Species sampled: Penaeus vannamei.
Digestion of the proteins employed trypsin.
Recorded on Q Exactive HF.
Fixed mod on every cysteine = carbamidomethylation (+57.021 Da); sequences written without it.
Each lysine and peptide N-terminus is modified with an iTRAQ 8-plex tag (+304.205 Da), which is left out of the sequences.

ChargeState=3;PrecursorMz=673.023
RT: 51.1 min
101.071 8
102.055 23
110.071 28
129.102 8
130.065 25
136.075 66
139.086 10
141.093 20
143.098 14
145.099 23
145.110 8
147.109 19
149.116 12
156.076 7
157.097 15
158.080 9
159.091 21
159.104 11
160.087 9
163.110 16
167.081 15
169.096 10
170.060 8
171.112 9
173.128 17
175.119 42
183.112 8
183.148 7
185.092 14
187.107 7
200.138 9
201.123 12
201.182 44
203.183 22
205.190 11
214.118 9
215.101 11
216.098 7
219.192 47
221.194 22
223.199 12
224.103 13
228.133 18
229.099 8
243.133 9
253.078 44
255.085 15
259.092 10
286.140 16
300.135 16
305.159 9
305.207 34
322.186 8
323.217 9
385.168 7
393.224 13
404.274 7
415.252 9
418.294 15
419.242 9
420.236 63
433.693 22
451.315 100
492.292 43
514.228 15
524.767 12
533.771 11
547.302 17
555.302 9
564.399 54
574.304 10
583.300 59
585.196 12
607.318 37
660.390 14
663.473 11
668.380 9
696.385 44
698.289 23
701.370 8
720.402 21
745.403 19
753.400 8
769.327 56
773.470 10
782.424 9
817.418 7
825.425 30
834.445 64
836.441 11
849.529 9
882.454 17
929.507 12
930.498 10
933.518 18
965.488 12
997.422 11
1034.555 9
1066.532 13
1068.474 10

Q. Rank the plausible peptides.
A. {"DYLEGTTVNLDVAFR": "99%"}

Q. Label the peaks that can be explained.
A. y1 (175.119), y2 (322.186), y3 (393.224), y4 (492.292), y5 (607.318), y6 (720.402), y7 (834.445), y8 (933.518), y9 (1034.555), b1 (420.236), b2 (583.300), b3 (696.385), b4 (825.425), b5 (882.454), y2-NH3 (305.159), y7-NH3 (817.418), b6-H2O (965.488), b7-H2O (1066.532), a2 (555.302), int(DVA) (286.140), imm E (102.055), imm Y (136.075)

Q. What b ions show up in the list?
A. b1, b2, b3, b4 and b5.

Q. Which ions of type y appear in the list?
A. y1, y2, y3, y4, y5, y6, y7, y8 and y9.